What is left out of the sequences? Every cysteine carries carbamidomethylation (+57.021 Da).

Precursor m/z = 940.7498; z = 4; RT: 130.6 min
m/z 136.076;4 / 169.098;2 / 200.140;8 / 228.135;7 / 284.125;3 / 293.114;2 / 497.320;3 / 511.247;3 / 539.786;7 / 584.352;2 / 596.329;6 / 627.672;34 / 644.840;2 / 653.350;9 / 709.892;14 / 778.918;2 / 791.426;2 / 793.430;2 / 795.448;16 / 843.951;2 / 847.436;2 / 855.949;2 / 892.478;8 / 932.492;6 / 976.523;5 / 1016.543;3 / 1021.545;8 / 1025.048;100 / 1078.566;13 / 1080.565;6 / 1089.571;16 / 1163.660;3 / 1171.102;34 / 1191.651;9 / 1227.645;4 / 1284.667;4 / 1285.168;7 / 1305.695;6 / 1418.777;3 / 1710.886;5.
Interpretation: NLLRSPNPEGINIYEPAPPTGPTQRPLETLGNFR as its M+1 isotope
Match confidence: probable, 90%
Mods: none; Formula: C167H264N48O51; Bond coverage: 16 of 33; Protein match: F-box only protein 50 (NCCRP1, Q6ZVX7); Measured neutral mass: 3758.970 Da (M+1 peak)
Interpreted peaks:
mz,ion
793.430,y14²⁺
843.951,y15²⁺
892.478,y16²⁺
627.672,y17³⁺
976.523,y18²⁺
1025.048,y19²⁺
1089.571,y20²⁺
1171.102,y21²⁺
1227.645,y22²⁺
1284.667,y23²⁺
228.135,b2
497.320,b4
584.352,b5
795.448,b7
1021.545,b9
1078.566,b10
539.786,b10²⁺
1191.651,b11
596.329,b11²⁺
1305.695,b12
653.350,b12²⁺
1418.777,b13
709.892,b13²⁺
791.426,b14²⁺
1710.886,b15
855.949,b15²⁺
932.492,y8-NH3
1016.543,y19-NH3²⁺
1080.565,y20-H2O²⁺
644.840,b12-NH3²⁺
847.436,b15-NH3²⁺
200.140,a2
1163.660,a11
169.098,PA internal
284.125,PEG internal
293.114,YE internal
136.076,imm. Y
1285.168,y23²⁺ 13C

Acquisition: The origin of the sample is Homo sapiens. enzyme=trypsin. Fragmentation = HCD.